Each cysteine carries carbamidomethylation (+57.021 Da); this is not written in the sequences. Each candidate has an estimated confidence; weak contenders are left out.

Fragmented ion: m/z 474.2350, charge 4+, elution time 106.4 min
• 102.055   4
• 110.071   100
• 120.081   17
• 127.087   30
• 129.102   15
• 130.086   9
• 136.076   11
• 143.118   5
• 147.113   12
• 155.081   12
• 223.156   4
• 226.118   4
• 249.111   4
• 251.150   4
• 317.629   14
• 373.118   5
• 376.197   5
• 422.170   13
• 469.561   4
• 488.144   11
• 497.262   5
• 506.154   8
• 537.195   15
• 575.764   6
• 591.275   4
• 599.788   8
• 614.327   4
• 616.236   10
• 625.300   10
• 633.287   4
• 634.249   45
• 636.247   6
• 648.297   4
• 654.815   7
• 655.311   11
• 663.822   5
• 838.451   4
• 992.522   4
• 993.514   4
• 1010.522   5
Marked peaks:
110.071 immonium H
634.249 y5
127.087 a2
129.102 y1-H2O
537.195 y4
317.629 y5++
422.170 y3
155.081 b2
147.113 y1
488.144 internal PN(+0.98)CD
136.076 immonium Y
616.236 y5-H2O
130.086 y1-NH3
1010.522 b9
373.118 internal PN(+0.98)C
251.150 internal HL
223.156 internal HL-CO
102.055 immonium E
992.522 b9-H2O
First choice: GPLEHLYSLHIPN(+0.98)CDK
Confidence in the match: strong, 90%
Not ruled out: none found
Mods: deamidation on N13 | Monoisotopic mass: 1892.9091 Da | Error: +1.0 ppm | Intensity explained: 72% | Source protein: Insulin-like growth factor-binding protein 2 (IGFBP2, P18065) | Taxon: Homo sapiens | Order not shown by the fragments: G1-P2, L3-L9, H10-I11, C14-D15

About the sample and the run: The sample is from Homo sapiens. Proteins were proteolysed with trypsin. Fragment ions were generated by HCD.